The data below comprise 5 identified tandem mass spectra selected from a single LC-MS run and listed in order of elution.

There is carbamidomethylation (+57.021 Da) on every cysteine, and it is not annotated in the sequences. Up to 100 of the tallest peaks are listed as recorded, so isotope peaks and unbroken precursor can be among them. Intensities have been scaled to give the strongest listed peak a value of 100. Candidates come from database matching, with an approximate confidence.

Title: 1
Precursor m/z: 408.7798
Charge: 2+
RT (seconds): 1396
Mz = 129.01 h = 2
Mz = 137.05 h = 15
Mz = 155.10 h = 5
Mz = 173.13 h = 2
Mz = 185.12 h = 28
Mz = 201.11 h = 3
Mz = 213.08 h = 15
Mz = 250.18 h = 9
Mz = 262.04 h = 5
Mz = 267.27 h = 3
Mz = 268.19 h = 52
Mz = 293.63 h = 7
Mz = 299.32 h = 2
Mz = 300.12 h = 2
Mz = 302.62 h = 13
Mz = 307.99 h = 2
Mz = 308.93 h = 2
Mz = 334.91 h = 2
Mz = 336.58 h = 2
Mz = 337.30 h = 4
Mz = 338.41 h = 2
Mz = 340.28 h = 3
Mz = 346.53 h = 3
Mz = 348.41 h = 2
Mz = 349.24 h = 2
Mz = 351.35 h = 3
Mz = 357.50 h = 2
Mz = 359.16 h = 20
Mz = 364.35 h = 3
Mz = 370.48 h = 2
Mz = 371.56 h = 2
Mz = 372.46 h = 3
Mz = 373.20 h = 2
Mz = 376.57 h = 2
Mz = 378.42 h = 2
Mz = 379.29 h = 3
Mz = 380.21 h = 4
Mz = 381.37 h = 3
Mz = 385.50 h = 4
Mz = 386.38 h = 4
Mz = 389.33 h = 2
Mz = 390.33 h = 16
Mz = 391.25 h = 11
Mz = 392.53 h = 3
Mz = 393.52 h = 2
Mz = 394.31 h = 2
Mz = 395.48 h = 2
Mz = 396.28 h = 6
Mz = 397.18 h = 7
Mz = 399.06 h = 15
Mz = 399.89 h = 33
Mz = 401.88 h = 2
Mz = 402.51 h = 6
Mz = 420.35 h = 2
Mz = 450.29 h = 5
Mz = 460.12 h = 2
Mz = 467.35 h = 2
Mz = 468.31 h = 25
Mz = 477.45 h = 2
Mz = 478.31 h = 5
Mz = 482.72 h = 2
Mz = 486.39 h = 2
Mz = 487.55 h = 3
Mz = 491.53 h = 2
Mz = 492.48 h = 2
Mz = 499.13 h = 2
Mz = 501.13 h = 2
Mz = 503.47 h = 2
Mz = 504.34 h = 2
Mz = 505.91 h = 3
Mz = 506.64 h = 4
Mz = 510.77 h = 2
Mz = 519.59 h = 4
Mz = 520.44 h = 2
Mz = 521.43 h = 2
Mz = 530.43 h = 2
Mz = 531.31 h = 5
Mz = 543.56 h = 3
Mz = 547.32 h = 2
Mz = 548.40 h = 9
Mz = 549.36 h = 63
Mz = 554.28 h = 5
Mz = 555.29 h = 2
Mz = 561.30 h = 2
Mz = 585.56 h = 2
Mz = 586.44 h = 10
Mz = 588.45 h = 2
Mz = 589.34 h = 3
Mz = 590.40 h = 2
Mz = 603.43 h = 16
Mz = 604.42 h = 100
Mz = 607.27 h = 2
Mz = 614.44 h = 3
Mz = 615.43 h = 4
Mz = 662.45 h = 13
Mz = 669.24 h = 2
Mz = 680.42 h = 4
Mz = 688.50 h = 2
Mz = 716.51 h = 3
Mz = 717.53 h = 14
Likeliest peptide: VLK[Label:13C(6)15N(2)]AELK[Label:13C(6)15N(2)]
Reliability: secure
Close rivals: none in contention
Annotated peaks: 155.10 is y1 | 268.19 is y2 | 397.18 is y3 | 468.31 is y4 | 604.42 is y5 | 302.62 is y5++ | 717.53 is y6 | 359.16 is y6++ | 213.08 is b2 | 349.24 is b3 | 420.35 is b4 | 549.36 is b5 | 662.45 is b6 | 137.05 is y1-H2O | 250.18 is y2-H2O | 379.29 is y3-H2O | 380.21 is y3-NH3 | 450.29 is y4-H2O | 586.44 is y5-H2O | 531.31 is b5-H2O | 185.12 is a2 | 399.89 is parent-H2O++

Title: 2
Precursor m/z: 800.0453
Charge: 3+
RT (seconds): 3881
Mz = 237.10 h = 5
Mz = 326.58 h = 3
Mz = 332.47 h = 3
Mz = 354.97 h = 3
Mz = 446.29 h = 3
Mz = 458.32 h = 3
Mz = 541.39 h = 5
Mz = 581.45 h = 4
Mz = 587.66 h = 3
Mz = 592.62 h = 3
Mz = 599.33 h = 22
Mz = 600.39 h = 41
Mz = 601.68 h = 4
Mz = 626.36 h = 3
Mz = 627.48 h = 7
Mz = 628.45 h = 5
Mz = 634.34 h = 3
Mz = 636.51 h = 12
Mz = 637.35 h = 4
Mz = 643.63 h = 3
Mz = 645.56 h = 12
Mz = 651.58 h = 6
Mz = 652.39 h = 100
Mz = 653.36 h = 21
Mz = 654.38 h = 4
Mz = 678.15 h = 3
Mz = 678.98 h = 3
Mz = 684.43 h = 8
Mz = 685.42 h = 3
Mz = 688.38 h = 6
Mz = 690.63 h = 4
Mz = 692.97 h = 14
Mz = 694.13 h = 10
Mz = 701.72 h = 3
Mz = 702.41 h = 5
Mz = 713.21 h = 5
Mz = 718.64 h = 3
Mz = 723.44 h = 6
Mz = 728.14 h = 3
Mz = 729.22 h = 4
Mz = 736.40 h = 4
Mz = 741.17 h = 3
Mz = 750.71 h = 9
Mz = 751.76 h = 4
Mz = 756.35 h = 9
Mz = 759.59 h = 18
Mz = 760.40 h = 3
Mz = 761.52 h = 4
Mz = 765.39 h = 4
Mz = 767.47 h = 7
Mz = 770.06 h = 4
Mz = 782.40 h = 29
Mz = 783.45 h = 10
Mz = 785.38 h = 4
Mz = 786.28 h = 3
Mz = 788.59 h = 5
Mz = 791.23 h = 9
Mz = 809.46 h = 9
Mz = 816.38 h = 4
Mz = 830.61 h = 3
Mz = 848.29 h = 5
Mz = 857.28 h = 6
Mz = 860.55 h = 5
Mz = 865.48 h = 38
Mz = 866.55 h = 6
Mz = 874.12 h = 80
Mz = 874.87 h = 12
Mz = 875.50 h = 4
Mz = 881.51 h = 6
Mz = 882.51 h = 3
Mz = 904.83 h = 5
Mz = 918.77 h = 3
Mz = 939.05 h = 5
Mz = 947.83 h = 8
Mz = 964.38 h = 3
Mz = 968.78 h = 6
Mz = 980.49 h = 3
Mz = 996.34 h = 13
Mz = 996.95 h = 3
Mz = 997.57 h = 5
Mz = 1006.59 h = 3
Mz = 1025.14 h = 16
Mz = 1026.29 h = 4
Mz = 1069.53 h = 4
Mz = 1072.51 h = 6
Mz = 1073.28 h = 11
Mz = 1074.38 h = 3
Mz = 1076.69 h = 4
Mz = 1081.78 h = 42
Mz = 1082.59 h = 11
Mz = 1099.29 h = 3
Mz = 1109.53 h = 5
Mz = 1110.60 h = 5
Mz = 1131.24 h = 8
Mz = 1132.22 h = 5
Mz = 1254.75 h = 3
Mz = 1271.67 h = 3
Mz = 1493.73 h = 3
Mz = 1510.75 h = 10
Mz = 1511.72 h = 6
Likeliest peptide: HVLIEMHGNNGSIDNDPPAAMR[Label:13C(6)15N(4)]
Reliability: secure
Close rivals: none in contention
Annotated peaks: 458.32 is y4 | 652.39 is y6 | 767.47 is y7 | 881.51 is y8 | 996.34 is y9 | 1109.53 is y10 | 627.48 is y12++ | 684.43 is y13++ | 770.06 is y15++ | 1025.14 is y19++ | 1081.78 is y20++ | 1131.24 is y21++ | 237.10 is b2 | 723.44 is b6 | 860.55 is b7 | 645.56 is b12++ | 759.59 is b14++ | 816.38 is b15++ | 874.12 is b16++ | 1006.59 is b19++ | 634.34 is y6-H2O | 636.51 is b12-H2O++ | 692.97 is b13-H2O++ | 750.71 is b14-H2O++ or b14-NH3++ | 653.36 is y6 isotope | 882.51 is y8 isotope

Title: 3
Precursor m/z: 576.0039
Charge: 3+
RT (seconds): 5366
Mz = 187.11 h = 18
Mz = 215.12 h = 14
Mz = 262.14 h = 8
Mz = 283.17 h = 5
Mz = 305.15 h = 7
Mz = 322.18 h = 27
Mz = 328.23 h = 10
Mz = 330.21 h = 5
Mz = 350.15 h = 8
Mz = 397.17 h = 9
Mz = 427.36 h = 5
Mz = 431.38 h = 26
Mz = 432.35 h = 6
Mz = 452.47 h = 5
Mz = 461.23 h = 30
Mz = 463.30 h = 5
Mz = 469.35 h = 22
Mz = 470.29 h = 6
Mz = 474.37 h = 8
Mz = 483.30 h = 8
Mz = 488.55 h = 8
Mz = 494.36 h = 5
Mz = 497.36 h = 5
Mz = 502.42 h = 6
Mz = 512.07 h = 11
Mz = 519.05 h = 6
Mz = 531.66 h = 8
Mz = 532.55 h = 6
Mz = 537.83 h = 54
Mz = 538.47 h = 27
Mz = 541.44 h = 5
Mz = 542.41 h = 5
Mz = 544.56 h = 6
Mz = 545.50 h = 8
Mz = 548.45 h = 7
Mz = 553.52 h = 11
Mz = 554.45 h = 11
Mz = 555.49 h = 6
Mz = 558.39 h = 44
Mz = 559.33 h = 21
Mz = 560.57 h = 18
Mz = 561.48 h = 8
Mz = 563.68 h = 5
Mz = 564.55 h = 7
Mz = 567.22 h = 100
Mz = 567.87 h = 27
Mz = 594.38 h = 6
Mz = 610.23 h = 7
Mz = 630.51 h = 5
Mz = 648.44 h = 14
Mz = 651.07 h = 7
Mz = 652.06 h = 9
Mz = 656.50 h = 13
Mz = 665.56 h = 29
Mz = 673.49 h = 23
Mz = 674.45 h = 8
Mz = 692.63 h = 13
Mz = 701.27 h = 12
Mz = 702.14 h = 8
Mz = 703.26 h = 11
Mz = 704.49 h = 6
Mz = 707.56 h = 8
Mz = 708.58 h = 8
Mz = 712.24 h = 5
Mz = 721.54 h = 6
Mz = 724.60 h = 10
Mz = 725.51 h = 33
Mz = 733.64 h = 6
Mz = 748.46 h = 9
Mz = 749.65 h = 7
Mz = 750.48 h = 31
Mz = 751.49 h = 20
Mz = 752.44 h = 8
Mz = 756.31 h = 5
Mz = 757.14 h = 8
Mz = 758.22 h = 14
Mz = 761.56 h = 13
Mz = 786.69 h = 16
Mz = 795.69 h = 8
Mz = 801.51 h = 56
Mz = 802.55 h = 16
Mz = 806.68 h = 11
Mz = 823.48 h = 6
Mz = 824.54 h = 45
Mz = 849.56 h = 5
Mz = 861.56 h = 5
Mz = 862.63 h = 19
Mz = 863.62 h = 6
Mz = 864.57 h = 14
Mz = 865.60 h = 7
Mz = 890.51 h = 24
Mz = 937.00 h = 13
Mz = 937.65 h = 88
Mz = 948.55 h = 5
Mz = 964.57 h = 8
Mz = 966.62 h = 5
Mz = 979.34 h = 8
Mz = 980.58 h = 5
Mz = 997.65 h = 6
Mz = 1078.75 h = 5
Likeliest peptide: DGR[Label:13C(6)15N(4)]LEGLITIK[Label:13C(6)15N(2)]DIEK[Label:13C(6)15N(2)]
Reliability: secure
Close rivals: none in contention
Annotated peaks: 397.17 is y3 | 648.44 is y5 | 761.56 is y6 | 862.63 is y7 | 488.55 is y8++ | 537.83 is y14+++ | 864.57 is b8 | 483.30 is b9++ | 1078.75 is b10 | 665.56 is b12++ | 786.69 is b14++ | 494.36 is y4-H2O | 322.18 is b3-NH3 | 656.50 is b12-H2O++ | 863.62 is y7 isotope | 865.60 is b8 isotope

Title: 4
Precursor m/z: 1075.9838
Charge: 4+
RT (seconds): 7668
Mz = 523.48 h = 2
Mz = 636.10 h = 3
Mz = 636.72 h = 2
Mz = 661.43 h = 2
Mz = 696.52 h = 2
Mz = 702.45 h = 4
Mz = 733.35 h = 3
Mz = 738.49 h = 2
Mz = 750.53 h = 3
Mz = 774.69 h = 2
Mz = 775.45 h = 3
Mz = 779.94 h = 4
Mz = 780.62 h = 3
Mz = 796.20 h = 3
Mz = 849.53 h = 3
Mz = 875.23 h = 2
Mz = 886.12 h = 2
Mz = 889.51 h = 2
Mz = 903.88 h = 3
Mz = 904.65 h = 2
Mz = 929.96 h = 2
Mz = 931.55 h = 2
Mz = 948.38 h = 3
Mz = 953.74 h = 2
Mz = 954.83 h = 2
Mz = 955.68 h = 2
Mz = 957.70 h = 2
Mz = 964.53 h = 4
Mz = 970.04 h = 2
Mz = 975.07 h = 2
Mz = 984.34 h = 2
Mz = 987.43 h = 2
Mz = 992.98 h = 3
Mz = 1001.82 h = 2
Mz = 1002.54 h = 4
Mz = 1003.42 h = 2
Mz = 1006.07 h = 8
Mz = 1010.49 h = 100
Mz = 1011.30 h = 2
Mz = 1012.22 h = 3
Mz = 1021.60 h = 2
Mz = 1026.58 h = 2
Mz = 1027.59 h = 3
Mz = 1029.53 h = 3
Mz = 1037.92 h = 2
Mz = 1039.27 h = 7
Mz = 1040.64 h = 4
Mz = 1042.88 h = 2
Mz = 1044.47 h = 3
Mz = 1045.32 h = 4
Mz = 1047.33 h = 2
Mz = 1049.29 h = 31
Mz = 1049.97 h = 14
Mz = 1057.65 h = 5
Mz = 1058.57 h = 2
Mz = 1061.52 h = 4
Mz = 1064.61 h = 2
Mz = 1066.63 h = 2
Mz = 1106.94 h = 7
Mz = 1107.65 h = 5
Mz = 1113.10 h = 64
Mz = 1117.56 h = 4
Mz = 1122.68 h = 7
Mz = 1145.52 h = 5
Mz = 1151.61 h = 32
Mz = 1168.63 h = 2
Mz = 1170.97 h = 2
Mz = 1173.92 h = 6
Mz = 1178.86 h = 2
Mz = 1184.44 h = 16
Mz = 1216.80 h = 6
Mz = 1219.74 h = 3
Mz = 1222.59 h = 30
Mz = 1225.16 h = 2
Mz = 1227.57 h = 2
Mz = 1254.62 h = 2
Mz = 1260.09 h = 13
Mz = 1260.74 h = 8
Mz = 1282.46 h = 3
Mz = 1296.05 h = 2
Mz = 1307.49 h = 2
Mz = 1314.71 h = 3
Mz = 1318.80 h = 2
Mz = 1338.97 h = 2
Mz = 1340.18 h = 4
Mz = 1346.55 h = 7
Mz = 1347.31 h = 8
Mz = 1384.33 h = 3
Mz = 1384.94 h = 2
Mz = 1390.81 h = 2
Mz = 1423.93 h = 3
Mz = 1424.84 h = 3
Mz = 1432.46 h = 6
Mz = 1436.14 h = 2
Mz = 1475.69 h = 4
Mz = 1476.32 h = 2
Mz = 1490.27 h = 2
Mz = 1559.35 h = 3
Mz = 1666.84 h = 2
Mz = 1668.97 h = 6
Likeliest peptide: FDPYLNVDPGTMSPYQHGEVFVTDDGAETDLDLGHYER via the M+1 peak
Reliability: probable
Close rivals: none in contention
Annotated peaks: 889.51 is y7 | 1002.54 is y8 | 1117.56 is y9 | 1668.97 is y30++ | 1113.10 is y30+++ | 1151.61 is y31+++ | 1184.44 is y32+++ | 1222.59 is y33+++ | 1260.09 is y34+++ | 849.53 is b7 | 964.53 is b8 | 1061.52 is b9 | 1010.49 is b18++ | 733.35 is b6-NH3 | 1044.47 is b9-NH3 | 1003.42 is y8 isotope

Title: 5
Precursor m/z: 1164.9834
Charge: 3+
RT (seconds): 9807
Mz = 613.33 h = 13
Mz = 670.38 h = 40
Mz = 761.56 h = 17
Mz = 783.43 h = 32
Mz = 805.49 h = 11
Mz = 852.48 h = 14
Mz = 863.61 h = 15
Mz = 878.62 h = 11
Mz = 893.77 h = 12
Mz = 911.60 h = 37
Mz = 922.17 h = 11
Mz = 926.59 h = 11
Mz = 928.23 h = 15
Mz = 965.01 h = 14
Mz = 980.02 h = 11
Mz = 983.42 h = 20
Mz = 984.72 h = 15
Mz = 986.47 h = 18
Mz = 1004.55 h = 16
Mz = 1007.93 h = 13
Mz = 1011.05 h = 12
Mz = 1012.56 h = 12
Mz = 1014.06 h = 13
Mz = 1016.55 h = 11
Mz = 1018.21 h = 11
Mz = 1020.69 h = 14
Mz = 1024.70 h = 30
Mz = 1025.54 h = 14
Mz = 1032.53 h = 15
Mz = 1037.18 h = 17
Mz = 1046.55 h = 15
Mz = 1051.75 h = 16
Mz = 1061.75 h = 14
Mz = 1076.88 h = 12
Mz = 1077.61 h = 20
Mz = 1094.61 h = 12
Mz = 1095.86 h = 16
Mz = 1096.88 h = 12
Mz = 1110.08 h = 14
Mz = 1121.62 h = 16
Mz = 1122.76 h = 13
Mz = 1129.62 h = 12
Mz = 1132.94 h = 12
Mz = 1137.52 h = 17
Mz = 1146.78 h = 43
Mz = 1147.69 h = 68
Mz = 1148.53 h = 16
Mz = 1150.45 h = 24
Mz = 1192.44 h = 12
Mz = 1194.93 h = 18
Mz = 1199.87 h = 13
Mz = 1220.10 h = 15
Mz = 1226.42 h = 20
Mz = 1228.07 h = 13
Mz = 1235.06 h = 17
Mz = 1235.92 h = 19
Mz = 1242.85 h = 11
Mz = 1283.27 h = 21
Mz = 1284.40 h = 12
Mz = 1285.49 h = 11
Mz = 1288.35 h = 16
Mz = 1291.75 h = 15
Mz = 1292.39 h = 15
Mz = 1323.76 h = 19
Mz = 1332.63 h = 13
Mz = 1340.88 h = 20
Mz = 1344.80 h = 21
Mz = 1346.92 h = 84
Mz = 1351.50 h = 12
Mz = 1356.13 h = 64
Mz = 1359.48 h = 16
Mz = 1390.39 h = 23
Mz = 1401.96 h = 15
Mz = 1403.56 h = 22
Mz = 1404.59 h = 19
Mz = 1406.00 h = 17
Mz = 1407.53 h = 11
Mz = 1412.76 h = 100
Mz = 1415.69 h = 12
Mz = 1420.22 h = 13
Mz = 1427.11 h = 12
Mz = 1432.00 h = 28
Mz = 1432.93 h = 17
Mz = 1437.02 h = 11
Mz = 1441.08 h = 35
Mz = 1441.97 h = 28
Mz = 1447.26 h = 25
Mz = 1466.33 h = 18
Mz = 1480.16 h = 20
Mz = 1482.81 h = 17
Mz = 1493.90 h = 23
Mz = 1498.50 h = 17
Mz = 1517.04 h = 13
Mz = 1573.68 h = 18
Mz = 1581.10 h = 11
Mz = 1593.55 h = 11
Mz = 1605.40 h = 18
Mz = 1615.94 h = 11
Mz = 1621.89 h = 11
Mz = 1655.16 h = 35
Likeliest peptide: INNALVIDVPK[Label:13C(6)15N(2)]EEGTIQLTLEVALQLGDDVVR[Label:13C(6)15N(4)]
Reliability: probable
Close rivals: none in contention
Annotated peaks: 613.33 is y5 | 670.38 is y6 | 783.43 is y7 | 911.60 is y8 | 1024.70 is y9 | 1095.86 is y10 | 1194.93 is y11 | 1323.76 is y12 | 1437.02 is y13 | 922.17 is b17++ | 1150.45 is b21++ | 1199.87 is b22++ | 1291.75 is b24++ | 1356.13 is b25++ | 1412.76 is b26++ | 1441.08 is b27++ | 1498.50 is b28++ | 1605.40 is b30++ | 1655.16 is b31++ | 1346.92 is b25-H2O++ | 1096.88 is y10 isotope

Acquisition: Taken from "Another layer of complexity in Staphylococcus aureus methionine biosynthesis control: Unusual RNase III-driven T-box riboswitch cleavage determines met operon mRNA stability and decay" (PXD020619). Sample from Staphylococcus aureus subsp. aureus str. Newman. The proteins were cleaved with trypsin. The experiment used CID for fragmentation. Fragments were measured at unit resolution, so match them within 0.5 m/z.